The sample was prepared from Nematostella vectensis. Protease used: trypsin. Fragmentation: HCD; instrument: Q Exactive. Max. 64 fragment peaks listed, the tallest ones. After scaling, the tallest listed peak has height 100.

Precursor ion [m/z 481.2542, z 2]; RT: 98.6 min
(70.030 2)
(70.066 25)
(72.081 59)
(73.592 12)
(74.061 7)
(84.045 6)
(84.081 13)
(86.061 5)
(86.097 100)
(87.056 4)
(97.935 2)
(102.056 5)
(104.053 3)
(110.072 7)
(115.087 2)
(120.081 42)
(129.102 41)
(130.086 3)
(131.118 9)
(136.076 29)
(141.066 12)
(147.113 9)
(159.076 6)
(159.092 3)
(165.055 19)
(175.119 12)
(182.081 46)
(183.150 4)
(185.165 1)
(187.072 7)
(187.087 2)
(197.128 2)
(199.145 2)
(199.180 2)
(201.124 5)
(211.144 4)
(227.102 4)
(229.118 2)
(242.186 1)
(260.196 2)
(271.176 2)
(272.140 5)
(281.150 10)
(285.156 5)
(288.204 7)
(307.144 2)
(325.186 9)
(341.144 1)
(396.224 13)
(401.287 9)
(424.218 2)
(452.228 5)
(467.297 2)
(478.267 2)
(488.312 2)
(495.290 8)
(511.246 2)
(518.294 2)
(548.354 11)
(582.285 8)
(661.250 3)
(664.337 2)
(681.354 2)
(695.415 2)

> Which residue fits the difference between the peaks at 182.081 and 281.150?
The step is 99.069; valine (V) has residue mass 99.068 and matches it.

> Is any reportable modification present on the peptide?
No, none to report.

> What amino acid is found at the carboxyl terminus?
Y (tyrosine).

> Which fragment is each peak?
182.081 y1 +Y, 281.150 y2 +V, 187.072 b2 +AD, 511.246 b5 +PLN, 582.285 b6 +A, 681.354 b7 +V, 664.337 b7-NH3, 159.076 a2, 183.150 internal PL-CO, 199.145 internal VV, 211.144 internal PL, 285.156 internal NAV, 325.186 internal PLN, 396.224 internal PLNA, 495.290 internal PLNAV, 70.066 imm. P, 72.081 imm. V, 86.097 imm. L/I, 87.056 imm. N, 136.076 imm. Y

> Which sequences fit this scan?
ADPLNAVVY (near certain, 98%)

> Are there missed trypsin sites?
Count: 0.

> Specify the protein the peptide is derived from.
U6 snRNA-associated Sm-like protein LSm8 (LSM8, A7RIQ2), residues 88 to 96.

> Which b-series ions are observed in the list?
b2, b5, b6 and b7.

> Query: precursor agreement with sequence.
The calculated m/z equals 481.2531; accordingly, the error equals +2.3 ppm.